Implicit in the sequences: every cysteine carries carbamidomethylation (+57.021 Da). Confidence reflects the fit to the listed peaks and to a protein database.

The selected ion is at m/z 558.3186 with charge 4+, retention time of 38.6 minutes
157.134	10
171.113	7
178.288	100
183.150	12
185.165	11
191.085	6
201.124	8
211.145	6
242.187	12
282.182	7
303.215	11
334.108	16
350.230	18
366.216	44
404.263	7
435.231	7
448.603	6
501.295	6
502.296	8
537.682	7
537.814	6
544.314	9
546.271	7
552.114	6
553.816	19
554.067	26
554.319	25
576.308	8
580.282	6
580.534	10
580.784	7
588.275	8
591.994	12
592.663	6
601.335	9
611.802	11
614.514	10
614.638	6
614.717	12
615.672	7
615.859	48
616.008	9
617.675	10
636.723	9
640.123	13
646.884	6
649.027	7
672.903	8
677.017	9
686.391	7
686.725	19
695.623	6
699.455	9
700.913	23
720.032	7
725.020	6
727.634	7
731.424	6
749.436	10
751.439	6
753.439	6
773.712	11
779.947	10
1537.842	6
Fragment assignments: 303.22 y2 | 753.44 y6 | 502.30 y8++ | 537.81 y9++ | 615.86 y11++ | 448.60 y12+++ | 700.91 y13++ | 751.44 y14++ | 501.30 y14+++ | 779.95 y15++ | 211.15 b2 | 282.18 b3 | 544.31 b5 | 601.34 b6 | 183.15 a2 | 553.82 p-H2O++++ | 554.07 p-NH3++++ | 554.32 p-NH3++++ M+1
Peptide matches:
* PIAVYGAGTGLGVAHLVHVDKR: almost certain, 99%
Molecular formula: C101H164N30O27; Calculated mass: 2229.2382 Da; Share of listed intensity explained: 32%; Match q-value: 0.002; Protein match: Glucokinase (glk, P0A6V9); Species: Escherichia coli; Order not fixed by the main ion series: P1-I2, V4-Y5, G12-V13, H15-L16, V17-D20, K21-R22

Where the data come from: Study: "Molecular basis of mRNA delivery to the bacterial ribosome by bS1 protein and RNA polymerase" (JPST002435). Sample source (organism): Escherichia coli. Experimental condition: fraction: peptide SEC fraction 7. Digestion of the proteins employed trypsin. Peptides were fragmented with HCD and the spectra were recorded on Orbitrap Fusion Lumos.